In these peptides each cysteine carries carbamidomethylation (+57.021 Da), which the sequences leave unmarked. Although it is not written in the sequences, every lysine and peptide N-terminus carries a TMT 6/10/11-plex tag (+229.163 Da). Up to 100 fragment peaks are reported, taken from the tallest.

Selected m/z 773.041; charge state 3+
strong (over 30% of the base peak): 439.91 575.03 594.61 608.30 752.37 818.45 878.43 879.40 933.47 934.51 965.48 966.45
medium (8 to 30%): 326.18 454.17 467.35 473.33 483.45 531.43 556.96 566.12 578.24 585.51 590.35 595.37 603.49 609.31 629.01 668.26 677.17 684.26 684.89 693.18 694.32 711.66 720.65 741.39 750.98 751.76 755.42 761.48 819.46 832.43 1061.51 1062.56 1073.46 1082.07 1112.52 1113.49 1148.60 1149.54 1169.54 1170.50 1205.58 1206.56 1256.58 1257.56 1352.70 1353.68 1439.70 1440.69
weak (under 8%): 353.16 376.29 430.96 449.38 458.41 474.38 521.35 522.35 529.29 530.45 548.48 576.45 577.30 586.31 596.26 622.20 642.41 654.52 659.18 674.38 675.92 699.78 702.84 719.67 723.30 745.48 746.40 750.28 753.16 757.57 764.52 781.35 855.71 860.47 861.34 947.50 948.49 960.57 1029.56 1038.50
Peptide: FGSSPLDQSGFSPSVQSHSH
ID confidence: almost certain, 99%
Modified residues: only the fixed ones | Formula: C98[13C]4H150N27[15N]O34 | Source protein: RNA-binding protein 7 (RBM7, Q9Y580) | Position in protein: 160-179
What each peak is: y8^2 439.91 | b7^2 or y4 467.35 | y9^2 483.45 | b3 521.35 | b8^2 531.43 | y10^2 556.96 | y5-NH3 578.24 | y11^2 585.51 | b4-H2O 590.35 | b10-H2O^2 594.61 | b10^2 603.49 | b4 608.30 | b4 iso1 609.31 | y12^2 or y18^3 629.01 | y13^2 693.18 | y6 694.32 | b12^2 720.65 | y14-H2O^2 741.39 | y14^2 750.28 | y7 781.35 | b6 818.45 | b6 iso1 819.46 | y8-H2O 860.47 | y8 878.43 | y8 iso1 879.40 | b7 933.47 | y9-H2O 947.50 | b17-H2O^2 960.57 | y9 965.48 | b8 1061.51 | b8 iso1 1062.56 | y10 1112.52 | b9 1148.60 | y11 1169.54 | b10 1205.58 | y12 1256.58 | b11 1352.70 | b12 1439.70

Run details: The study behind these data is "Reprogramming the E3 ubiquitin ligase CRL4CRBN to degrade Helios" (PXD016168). Sampled organism(s): Homo sapiens. Recorded for this sample: run type: fraction series; strain: Jurkat; material: cells; health: T-cell acute lymphoblastic leukemia cell line; time: 4 hours; tmt channels: vehicle (DMSO) x3, ALV1 1 µM, ALV2 1 µM; fraction: 3. The peptides result from digestion with trypsin. Instrument used: Orbitrap Fusion Lumos. Fragmentation used: CID. Low-resolution MS/MS; allow 0.5 m/z on fragment masses.